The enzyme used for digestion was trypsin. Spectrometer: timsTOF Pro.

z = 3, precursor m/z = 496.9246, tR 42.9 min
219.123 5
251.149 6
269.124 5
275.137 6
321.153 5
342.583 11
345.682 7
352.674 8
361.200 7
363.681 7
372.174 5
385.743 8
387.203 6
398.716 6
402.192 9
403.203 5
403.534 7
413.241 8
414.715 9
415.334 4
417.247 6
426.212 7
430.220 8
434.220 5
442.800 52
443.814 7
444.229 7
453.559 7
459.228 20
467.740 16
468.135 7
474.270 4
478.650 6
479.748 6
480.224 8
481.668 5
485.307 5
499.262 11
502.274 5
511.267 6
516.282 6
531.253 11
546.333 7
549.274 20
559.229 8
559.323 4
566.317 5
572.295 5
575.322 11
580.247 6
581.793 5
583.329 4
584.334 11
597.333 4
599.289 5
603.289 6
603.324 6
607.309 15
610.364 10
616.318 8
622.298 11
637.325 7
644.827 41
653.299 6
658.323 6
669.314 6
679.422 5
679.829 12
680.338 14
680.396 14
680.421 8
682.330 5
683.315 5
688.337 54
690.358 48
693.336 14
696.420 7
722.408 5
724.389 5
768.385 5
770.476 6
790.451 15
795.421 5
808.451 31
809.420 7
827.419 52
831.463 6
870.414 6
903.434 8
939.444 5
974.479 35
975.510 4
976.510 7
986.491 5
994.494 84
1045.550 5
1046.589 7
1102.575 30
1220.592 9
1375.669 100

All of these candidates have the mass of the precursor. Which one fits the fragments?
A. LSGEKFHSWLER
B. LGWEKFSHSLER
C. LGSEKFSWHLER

Answer A: LSGEKFHSWLER. Totals of matched b and y ions: 11 for A, 4 for B and 7 for C.

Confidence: confident, 99%
Identified fragments: 417.25 (y3), 603.32 (y4), 690.36 (y5), 345.68 (y5++), 827.42 (y6), 974.48 (y7), 1102.58 (y8), 616.32 (y9++), 644.83 (y10++), 430.22 (y10+++), 1375.67 (y11), 688.34 (y11++), 459.23 (y11+++), 809.42 (y6-H2O), 607.31 (y9-H2O++), 679.83 (y11-NH3++), 387.20 (internal SWL)